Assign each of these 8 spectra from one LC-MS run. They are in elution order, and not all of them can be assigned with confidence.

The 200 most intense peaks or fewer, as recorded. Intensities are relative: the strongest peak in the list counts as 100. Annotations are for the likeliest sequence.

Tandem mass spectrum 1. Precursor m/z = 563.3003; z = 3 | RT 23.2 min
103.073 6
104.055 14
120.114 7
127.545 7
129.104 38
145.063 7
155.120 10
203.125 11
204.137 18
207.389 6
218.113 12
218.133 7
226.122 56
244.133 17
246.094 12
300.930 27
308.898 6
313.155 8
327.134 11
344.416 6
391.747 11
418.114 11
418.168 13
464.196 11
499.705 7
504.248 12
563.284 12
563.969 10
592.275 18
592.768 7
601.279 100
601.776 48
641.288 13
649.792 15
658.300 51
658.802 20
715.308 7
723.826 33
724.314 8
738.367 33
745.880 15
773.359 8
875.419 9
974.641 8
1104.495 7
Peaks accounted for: none made
Leading candidate: no peptide assigned

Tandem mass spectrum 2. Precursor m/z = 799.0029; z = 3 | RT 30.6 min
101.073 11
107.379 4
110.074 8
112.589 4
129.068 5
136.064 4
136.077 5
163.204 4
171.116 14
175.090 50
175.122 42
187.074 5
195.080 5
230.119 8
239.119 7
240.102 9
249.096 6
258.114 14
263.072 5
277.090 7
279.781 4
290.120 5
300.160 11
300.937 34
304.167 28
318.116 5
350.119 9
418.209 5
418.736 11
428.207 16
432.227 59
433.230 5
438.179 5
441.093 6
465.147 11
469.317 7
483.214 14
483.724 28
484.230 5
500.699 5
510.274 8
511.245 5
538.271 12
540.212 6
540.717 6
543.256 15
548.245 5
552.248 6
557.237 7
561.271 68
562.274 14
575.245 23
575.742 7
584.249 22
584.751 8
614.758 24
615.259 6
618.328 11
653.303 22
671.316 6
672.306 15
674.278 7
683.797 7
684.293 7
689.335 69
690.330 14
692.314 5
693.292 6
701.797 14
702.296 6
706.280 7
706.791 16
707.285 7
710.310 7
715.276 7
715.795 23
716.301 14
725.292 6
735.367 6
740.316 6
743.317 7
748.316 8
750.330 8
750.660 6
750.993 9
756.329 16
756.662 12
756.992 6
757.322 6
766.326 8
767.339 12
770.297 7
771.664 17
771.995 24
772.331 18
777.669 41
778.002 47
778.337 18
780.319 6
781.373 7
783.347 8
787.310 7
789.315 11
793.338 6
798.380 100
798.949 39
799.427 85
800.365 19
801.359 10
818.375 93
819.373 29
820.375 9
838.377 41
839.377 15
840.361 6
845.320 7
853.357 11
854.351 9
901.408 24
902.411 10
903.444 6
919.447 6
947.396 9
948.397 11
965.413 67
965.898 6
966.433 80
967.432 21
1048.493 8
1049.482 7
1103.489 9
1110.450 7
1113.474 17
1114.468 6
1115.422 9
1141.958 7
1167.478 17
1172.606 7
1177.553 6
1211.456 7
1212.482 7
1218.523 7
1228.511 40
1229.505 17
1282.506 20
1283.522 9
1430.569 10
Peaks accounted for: none made
Leading candidate: unknown

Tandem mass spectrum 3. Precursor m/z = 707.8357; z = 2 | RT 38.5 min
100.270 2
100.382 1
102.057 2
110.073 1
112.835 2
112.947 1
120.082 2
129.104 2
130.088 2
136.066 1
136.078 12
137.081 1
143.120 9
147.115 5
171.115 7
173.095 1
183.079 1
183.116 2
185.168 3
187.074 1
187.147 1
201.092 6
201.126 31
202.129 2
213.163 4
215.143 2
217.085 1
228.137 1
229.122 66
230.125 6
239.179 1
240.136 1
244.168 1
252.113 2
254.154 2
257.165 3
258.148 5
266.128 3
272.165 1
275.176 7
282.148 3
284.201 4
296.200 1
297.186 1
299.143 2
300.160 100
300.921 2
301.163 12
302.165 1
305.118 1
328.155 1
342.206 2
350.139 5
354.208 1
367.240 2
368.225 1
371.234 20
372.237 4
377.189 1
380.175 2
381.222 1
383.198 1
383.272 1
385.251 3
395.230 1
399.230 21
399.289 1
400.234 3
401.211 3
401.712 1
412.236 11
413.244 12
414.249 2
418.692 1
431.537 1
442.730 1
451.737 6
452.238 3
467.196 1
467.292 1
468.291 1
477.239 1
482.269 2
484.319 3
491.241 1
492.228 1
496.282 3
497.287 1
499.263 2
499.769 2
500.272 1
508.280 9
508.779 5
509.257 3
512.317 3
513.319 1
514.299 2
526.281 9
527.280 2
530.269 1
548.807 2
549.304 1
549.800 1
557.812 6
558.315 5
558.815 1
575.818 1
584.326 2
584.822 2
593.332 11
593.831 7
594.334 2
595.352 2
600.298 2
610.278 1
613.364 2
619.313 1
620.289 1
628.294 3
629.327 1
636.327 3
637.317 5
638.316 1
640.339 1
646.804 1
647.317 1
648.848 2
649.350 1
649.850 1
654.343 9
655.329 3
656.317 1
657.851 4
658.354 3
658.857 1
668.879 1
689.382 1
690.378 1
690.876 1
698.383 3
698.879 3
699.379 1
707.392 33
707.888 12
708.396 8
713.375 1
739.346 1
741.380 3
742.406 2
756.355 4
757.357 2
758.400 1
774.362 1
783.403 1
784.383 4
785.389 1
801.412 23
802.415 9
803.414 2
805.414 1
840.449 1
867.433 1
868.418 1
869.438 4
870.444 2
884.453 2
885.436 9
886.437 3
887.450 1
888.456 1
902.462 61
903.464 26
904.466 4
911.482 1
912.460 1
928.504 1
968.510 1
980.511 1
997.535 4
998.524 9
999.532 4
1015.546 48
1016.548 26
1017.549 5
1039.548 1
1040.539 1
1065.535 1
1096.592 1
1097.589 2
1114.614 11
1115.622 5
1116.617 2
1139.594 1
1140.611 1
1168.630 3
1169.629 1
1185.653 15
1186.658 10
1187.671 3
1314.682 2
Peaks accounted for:
102.06  imm(E)
129.10  y1-H2O
130.09  y1-NH3
136.08  imm(Y)
137.08  imm(Y) iso1
147.12  y1
187.07  b2
258.15  y2-H2O
350.14  b3
442.73  y9-H2O++
451.74  y9++
452.24  y9++ iso1
477.24  y5
805.41  y8
884.45  y9-H2O
885.44  y9-NH3
886.44  y9-NH3 iso1
902.46  y9
903.46  y9 iso1
904.47  y9 iso2
1065.54  y10
Leading candidate: ADYYPSQLSGGEK - possible
Probable co-eluting peptide: VEAVLTFQNHQK, 2+, precursor 707.39. Ions: b2 229.12, y2 275.18, b3 300.16, b4 399.23, y3 412.24, b5 512.32, y4 526.28, b6 613.36, y5 654.34, y6 801.41, y8 1015.55, y9 1114.61, b10 1139.59, y10 1185.65

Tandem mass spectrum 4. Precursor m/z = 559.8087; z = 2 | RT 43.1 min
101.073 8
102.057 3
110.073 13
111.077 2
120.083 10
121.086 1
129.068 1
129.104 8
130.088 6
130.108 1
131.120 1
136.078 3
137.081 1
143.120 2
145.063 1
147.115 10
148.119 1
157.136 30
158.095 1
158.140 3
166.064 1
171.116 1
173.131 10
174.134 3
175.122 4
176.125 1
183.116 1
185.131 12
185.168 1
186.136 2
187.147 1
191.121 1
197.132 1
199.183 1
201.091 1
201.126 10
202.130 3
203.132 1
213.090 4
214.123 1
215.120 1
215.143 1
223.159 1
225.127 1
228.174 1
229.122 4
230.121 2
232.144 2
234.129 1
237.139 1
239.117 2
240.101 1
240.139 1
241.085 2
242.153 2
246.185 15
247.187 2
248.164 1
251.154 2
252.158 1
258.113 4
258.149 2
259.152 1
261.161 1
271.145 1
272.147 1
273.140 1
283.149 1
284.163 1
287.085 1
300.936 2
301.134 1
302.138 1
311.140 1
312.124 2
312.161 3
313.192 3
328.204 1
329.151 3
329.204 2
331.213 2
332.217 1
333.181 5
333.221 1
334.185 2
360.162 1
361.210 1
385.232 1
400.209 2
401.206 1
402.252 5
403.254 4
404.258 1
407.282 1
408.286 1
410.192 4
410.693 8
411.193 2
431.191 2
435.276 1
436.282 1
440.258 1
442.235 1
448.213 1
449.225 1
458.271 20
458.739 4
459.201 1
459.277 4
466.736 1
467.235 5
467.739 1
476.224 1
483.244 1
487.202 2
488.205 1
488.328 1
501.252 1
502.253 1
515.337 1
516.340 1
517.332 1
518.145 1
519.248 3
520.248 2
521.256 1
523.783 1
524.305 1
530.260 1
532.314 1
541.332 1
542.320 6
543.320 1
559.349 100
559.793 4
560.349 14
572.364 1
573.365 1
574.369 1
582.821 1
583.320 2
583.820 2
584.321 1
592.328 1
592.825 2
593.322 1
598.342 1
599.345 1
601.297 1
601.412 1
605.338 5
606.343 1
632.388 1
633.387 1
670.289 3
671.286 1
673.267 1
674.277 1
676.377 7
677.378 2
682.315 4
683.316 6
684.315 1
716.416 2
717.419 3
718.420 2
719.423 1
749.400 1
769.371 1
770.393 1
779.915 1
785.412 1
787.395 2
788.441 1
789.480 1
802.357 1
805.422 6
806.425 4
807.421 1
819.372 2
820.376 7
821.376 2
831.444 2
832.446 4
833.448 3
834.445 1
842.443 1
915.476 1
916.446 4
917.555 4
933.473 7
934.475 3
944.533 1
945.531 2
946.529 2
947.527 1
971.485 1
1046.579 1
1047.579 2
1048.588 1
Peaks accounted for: none made
Leading candidate: no peptide assigned

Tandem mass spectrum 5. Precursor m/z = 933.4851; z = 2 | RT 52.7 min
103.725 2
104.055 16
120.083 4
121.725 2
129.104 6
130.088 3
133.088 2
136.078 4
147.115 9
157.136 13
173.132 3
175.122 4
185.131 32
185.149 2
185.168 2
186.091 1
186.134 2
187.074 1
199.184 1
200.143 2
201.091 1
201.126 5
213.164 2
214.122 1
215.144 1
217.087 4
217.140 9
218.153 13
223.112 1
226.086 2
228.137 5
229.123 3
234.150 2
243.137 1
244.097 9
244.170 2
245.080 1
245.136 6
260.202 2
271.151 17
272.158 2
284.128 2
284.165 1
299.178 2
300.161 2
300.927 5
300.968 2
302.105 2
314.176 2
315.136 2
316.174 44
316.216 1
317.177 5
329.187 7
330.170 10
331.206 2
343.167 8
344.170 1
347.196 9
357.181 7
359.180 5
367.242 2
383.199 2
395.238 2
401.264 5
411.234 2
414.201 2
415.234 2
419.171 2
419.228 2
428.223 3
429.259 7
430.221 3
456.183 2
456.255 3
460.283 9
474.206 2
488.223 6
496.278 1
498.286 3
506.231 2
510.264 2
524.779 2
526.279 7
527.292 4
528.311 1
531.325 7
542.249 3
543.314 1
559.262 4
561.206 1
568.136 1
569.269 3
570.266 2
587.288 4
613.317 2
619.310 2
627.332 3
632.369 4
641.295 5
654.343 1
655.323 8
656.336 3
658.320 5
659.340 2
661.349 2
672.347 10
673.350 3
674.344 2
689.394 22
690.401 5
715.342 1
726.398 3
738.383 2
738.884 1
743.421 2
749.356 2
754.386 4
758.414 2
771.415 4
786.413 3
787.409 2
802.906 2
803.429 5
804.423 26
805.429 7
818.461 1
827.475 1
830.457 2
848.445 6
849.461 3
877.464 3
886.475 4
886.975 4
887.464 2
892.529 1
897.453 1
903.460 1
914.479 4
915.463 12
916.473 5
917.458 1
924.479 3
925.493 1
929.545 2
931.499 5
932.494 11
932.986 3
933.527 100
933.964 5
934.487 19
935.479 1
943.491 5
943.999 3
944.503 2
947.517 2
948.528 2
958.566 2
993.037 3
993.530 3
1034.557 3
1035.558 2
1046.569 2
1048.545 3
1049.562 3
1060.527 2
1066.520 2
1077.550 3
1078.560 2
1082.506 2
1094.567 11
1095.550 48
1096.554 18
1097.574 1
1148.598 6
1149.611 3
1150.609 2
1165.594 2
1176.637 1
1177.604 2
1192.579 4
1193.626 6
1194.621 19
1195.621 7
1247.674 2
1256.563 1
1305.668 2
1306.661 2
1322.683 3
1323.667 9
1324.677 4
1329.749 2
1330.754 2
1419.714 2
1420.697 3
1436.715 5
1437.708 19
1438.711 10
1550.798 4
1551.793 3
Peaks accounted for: none made
Leading candidate: no reliable match

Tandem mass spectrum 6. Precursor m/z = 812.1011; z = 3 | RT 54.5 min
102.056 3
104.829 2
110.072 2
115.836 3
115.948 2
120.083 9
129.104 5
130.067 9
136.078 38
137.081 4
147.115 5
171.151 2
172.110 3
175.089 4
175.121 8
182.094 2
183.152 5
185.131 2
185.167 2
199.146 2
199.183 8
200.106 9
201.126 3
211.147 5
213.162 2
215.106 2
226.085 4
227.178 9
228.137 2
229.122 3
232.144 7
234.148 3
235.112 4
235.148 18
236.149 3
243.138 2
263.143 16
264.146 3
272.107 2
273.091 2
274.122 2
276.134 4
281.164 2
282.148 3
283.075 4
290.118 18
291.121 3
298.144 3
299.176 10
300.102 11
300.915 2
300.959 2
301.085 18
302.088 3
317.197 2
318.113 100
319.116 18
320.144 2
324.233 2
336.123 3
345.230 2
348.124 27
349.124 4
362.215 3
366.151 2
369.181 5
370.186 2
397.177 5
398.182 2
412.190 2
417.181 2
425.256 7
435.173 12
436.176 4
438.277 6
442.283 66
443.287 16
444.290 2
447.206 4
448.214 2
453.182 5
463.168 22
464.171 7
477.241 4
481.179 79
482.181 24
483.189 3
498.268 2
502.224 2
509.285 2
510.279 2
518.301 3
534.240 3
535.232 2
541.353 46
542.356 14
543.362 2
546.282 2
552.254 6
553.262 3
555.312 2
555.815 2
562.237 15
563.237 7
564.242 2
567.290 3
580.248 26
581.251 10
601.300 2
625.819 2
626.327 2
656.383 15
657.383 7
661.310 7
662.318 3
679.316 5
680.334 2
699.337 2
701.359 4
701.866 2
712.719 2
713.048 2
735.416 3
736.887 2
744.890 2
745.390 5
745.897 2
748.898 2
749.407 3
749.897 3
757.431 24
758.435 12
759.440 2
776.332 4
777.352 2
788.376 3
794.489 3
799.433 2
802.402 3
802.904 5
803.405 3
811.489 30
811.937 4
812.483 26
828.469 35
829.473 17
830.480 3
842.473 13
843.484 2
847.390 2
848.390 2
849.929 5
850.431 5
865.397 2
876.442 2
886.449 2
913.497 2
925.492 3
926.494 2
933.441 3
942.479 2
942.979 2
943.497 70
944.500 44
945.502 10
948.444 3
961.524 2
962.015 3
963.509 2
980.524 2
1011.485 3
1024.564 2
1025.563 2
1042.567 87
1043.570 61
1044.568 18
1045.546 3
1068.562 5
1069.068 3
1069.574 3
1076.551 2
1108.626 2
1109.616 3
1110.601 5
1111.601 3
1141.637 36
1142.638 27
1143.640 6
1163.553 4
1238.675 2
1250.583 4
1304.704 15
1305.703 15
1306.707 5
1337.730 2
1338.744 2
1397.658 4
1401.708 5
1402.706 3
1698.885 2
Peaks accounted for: none made
Leading candidate: unknown

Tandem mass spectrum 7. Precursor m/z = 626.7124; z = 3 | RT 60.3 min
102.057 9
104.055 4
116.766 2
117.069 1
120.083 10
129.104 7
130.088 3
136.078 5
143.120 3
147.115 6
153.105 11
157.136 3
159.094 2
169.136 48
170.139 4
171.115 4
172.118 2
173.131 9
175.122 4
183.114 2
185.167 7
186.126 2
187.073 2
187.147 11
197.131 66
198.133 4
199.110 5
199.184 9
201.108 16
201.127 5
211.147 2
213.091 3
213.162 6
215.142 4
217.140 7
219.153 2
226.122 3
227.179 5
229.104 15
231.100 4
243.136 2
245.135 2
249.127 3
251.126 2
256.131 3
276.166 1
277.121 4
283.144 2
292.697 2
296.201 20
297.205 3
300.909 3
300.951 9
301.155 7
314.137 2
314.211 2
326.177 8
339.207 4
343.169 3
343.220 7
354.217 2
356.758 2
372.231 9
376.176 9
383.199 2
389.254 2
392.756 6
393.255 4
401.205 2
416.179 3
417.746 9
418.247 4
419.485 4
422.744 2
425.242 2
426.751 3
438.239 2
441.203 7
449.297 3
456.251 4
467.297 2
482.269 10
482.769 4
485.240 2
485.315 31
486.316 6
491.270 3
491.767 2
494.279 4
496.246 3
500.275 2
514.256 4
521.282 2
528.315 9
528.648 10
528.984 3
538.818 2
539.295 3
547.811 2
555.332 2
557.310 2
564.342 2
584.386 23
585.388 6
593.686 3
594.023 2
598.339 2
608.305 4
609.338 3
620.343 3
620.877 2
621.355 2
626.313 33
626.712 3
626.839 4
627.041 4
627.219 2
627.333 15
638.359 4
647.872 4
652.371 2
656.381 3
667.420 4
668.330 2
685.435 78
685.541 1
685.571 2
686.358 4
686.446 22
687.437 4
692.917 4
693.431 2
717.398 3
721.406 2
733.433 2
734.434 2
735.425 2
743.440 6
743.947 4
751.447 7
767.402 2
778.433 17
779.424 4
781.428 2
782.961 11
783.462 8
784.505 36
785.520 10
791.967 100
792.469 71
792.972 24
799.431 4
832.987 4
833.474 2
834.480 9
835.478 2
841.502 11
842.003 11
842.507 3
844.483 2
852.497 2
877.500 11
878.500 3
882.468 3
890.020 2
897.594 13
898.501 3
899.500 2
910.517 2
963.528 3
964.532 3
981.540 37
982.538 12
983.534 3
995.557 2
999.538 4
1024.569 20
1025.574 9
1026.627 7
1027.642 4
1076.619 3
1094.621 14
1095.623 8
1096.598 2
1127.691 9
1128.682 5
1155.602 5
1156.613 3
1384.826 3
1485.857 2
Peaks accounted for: none made
Leading candidate: unknown

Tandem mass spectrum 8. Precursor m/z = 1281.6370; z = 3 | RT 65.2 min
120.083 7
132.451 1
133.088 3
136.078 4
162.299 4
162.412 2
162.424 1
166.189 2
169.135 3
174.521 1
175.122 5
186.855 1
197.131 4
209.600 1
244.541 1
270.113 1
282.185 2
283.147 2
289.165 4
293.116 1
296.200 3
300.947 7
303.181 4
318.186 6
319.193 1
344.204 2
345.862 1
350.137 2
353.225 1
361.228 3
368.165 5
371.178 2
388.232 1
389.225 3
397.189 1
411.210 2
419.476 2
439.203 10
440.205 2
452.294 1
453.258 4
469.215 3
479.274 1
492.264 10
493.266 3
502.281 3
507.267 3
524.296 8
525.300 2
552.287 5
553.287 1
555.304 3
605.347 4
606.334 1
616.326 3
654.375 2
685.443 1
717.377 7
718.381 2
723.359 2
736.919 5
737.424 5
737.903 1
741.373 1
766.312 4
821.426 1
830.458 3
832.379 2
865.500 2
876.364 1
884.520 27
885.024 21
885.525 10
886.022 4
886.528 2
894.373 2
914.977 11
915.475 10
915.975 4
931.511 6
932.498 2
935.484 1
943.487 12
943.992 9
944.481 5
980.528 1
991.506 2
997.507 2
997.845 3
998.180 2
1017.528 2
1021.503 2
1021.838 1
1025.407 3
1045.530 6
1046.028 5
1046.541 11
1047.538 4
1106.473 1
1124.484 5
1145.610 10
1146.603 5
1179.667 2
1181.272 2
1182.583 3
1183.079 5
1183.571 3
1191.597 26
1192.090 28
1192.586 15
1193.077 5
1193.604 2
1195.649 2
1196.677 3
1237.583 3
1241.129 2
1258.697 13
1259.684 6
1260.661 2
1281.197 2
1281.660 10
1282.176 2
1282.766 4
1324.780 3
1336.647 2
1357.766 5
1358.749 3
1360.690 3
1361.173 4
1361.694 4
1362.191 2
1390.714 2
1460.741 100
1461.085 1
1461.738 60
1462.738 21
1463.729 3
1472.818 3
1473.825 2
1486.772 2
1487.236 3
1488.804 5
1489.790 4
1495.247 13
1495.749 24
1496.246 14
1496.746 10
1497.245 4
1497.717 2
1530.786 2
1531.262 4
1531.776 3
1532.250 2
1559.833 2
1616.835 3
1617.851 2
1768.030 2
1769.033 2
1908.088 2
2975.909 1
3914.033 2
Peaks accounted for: none made
Leading candidate: no reliable match

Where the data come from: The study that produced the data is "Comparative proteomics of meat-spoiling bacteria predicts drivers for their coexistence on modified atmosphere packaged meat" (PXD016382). Sample conditions: material: bacterial cells; medium: meat simulation medium; time: exponential growth phase. Cleaved with trypsin. Instrument: Q Exactive HF-X, HCD.